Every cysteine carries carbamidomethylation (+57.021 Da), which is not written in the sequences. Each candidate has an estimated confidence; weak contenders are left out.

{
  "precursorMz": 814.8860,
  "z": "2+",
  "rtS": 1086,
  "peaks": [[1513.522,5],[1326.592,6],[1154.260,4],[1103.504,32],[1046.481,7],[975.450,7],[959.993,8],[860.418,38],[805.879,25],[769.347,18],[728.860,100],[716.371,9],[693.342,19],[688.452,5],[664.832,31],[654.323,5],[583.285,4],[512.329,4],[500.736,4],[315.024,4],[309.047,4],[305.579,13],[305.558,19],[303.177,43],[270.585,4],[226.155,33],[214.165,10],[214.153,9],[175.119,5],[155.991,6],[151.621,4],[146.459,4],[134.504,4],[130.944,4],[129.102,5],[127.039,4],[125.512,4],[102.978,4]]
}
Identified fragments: 175.119 -> y1, 226.155 -> int PK, 303.177 -> y3, 583.285 -> b7, 654.323 -> b8, 664.832 -> y14 2+, 693.342 -> y15 2+, 716.371 -> y7, 728.860 -> y16 2+, 769.347 -> b9, 805.879 -> p-H2O 2+, 860.418 -> y9, 975.450 -> y10, 1046.481 -> y11, 1103.504 -> y12, 1326.592 -> b15
Peptide matches:
1) GDAGPKGADGSP[Oxidation]GKDGAR (prob. 70%)
Observed mass: 1627.757 Da

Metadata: Source organism: Mus musculus. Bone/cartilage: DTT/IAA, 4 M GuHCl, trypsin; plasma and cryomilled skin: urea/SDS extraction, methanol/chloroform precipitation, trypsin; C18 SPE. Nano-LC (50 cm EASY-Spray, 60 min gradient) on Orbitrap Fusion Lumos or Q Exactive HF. The sample: treatment: pulsed SILAC heavy lysine diet. The proteins underwent trypsin digestion. The peptide ions were fragmented by HCD.